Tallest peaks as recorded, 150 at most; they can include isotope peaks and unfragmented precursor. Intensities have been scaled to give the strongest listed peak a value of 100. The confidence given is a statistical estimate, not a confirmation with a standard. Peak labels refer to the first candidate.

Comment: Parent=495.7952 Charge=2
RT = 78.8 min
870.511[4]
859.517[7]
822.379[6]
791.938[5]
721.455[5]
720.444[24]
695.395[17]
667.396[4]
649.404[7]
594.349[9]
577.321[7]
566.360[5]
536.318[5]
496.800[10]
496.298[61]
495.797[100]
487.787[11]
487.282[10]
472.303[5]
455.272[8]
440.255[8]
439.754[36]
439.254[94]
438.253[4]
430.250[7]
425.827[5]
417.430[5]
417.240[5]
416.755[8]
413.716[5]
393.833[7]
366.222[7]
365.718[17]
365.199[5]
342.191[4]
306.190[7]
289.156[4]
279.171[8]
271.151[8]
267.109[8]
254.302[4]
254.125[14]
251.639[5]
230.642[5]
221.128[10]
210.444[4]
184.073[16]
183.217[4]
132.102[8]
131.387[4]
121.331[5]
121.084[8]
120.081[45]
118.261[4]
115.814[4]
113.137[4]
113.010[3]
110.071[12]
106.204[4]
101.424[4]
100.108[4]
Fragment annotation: 132.102 -> y1+ +L; 279.171 -> y2+ +F; 536.318 -> y4+ +RT; 649.404 -> y5+ +L; 720.444 -> y6+ +A; 271.151 -> b2+ +NR; 342.191 -> b3+ +A; 455.272 -> b4+ +L; 306.190 -> b5++ +R; 430.250 -> b7++ +TF; 859.517 -> y7-NH3+; 254.125 -> b2-NH3+; 438.253 -> b4-NH3+; 594.349 -> b5-NH3+; 695.395 -> b6-NH3+; 487.282 -> precursor-NH3++; 495.797 -> precursor++; 120.081 -> F immonium; 121.084 -> F immonium 13C; 487.787 -> precursor-NH3++ 13C; 496.298 -> precursor++ 13C; 496.800 -> precursor++ 13C2
Sequences that fit:
1. NRALRTFL | 0.99
PTMs: none
Chemical formula: C44H75N15O11
Share of listed intensity explained: 52%
Cleavages seen: 6 of 7
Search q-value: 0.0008
Measured neutral mass: 989.576 Da
Stretches of unproven order: N1-R2

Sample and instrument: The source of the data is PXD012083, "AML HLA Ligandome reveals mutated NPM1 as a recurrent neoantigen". Taxon: Homo sapiens. Experimental condition: material: peripheral blood mononuclear cells; clinical group: acute myeloid leukemia; extract: HLA-bound peptides (immunoprecipitation). Was there a digestion step? No, the peptides were measured without protease treatment. Fragmented by HCD.